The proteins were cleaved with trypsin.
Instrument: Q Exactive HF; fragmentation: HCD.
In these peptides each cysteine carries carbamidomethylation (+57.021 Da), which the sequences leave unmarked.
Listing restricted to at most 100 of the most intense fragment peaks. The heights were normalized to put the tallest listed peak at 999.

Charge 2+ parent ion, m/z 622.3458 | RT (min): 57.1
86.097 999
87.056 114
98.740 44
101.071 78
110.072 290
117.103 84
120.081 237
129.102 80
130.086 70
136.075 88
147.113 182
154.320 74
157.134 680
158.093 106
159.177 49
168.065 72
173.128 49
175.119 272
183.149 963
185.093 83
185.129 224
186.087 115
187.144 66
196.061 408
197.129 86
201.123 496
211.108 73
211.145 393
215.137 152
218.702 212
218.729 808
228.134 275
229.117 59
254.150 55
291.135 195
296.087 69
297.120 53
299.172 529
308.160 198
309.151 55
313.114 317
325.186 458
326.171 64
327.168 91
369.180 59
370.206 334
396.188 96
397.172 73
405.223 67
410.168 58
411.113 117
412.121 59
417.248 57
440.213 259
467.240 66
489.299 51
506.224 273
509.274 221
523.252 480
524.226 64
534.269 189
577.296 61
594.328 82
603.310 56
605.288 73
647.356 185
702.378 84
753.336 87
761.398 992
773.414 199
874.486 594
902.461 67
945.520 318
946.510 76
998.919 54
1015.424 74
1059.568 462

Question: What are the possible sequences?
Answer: ALNAINLEMVR, near certain, 99%

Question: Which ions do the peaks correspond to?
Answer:
immonium L/I	86.10
immonium N	87.06
a(2)	157.13
y(1)-NH3	158.09
y(1)	175.12
b(2)	185.13
b(3)	299.17
b(4)	370.21
y(3)	405.22
y(4)	534.27
y(5)	647.36
y(6)	761.40
y(7)	874.49
y(8)	945.52
y(9)	1059.57

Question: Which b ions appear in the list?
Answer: b2, b3 and b4.

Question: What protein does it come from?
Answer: 3-hydroxyisobutyryl-CoA hydrolase, mitochondrial (Hibch, Q86BP1), residues 65 to 75.

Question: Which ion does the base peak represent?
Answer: The peak at m/z 86.097 is assigned to immonium L/I, which represents the immonium ion of leucine or isoleucine.

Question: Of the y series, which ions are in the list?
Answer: y1, y3, y4, y5, y6, y7, y8 and y9.